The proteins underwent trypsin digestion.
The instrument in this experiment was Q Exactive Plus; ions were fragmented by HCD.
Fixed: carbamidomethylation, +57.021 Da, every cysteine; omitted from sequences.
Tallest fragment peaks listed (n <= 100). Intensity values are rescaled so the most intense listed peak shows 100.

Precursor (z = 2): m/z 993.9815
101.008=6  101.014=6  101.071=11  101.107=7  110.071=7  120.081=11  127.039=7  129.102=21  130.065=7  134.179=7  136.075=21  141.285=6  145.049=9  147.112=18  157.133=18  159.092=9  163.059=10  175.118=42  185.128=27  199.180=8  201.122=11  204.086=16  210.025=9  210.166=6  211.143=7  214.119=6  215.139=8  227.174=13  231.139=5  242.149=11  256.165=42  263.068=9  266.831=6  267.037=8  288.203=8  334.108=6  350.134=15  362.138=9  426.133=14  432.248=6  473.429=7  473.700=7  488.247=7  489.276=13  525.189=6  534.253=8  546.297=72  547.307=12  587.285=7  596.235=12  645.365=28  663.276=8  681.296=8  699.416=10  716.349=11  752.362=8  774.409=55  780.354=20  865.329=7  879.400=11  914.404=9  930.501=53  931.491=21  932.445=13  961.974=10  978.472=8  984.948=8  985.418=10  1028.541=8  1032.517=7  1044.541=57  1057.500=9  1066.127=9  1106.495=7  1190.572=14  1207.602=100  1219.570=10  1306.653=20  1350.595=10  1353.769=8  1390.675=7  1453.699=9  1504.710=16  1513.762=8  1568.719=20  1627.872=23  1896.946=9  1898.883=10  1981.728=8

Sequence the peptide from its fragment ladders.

The precursor at m/z 993.9815, charge 2+, has a neutral mass of 1985.948 Da.

Take water plus a proton (19.018) as the start and read the y series from the C-terminus:
y1 175.118: +156.100 = R
y2 288.203: +113.085 = L/I
y4 432.248: +144.045 = a gap that could be G + S
y5 489.276: +57.028 = G
y6 546.297: +57.021 = G
y7 645.365: +99.068 = V
y8 774.409: +129.044 = E
y ion 930.501: +156.092 = a gap that could be R, or G + V
y ion 1044.541: +114.040 = N
y ion 1207.602: +163.061 = Y
y ion 1306.653: +99.051 = V
y ion 1453.699: +147.046 = M(+15.99)
y ion 1568.719: +115.020 = D
From: last y ion; to: whole peptide (MH+); difference: 418.24 = an unassigned stretch

b series (read from the N-terminus; start 1.007, a proton):
b2 185.128: +184.121 = a gap that could be A + L/I
b3 256.165: +71.037 = A
b5 534.253: +278.088 = a gap that could be D + Y, or M + M(+15.99)
b6 681.296: +147.043 = M(+15.99)
b7 780.354: +99.058 = V

From b 256.165, y 1568.719 and the neutral mass: 163.08 = Y

Reading, N- to C-terminus: (184.121 Da)AYDM(ox)VYN(156.092 Da)EVGG(144.045 Da)LR (unresolved stretches are given as masses). I and L are not distinguished.

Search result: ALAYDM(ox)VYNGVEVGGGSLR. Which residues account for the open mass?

The gap of 184.121 is AL, calculated 184.121.
The gap of 156.092 is GV, calculated 156.090.
The gap of 144.045 is GS, calculated 144.053.
Its calculated mass is 1985.952 Da, and the precursor gives 1985.948.

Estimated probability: 0.99
Peak assignments:
y1: 175.118
y2: 288.203
y4: 432.248
y5: 489.276
y6: 546.297
y7: 645.365
y8: 774.409
y10: 930.501
y11: 1044.541
y12: 1207.602
y13: 1306.653
y14: 1453.699
y15: 1568.719
b2: 185.128
b3: 256.165
b5: 534.253
b6: 681.296
b7: 780.354
y12-NH3: 1190.572
y18-NH3: 1898.883
b6-H2O: 663.276
a2: 157.133
a7: 752.362
prec-CH4SO++: 961.974
internal SL: 201.122
internal VGG: 214.119
internal DM(ox): 263.068
internal AYD: 350.134
internal DM(ox)V: 362.138
internal YDM(ox): 426.133
imm(Y): 136.075